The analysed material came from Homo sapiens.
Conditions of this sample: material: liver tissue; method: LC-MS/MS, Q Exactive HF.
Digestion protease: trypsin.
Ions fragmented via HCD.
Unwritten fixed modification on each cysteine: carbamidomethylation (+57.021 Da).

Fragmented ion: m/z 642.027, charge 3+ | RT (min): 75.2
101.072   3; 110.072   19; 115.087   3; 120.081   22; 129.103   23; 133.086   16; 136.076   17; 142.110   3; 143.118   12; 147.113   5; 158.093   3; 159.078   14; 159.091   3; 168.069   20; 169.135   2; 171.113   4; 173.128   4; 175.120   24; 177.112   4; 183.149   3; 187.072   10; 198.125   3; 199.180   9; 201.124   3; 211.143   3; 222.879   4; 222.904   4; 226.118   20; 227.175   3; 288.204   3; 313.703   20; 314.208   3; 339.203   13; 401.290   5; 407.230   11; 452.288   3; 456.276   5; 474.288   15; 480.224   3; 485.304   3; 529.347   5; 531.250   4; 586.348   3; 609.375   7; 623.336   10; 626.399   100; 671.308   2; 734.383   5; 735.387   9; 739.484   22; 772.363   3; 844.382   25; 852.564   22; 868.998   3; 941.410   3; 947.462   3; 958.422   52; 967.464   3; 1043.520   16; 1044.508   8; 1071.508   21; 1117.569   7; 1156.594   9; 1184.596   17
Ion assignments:
m/z 175.120: y1 +R
m/z 288.204: y2 +I
m/z 401.290: y3 +L
m/z 529.347: y4 +Q
m/z 626.399: y5 +P
m/z 313.703: y5++
m/z 739.484: y6 +I
m/z 852.564: y7 +L
m/z 868.998: y15++
m/z 187.072: b2 +DA
m/z 531.250: b5 +TSR
m/z 844.382: b8 +PTD
m/z 958.422: b9 +N
m/z 1071.508: b10 +I
m/z 1184.596: b11 +L
m/z 158.093: y1-NH3
m/z 609.375: y5-NH3
m/z 941.410: b9-NH3
m/z 159.078: a2
m/z 1043.520: a10
m/z 1156.594: a11
m/z 183.149: int(IP-CO)
m/z 198.125: int(PQ-CO)
m/z 199.180: int(IL-CO)
m/z 211.143: int(IP)
m/z 226.118: int(PQ)
m/z 227.175: int(IL)
m/z 339.203: int(IPQ)
m/z 452.288: int(LIPQ)
m/z 101.072: Imm-Q
Best match: DATSRPTDNILIPQLIR as its M+1 isotope (confidence 90%)
Chemical formula: C83H143N25O27
Protein match: Translocation protein SEC63 homolog (SEC63, Q9UGP8)
Protein positions: 263-279
Organism: Homo sapiens
Observed mass: 1923.059 Da (M+1 peak)
Order taken from the database: D1-A2, T3-R5, P6-D8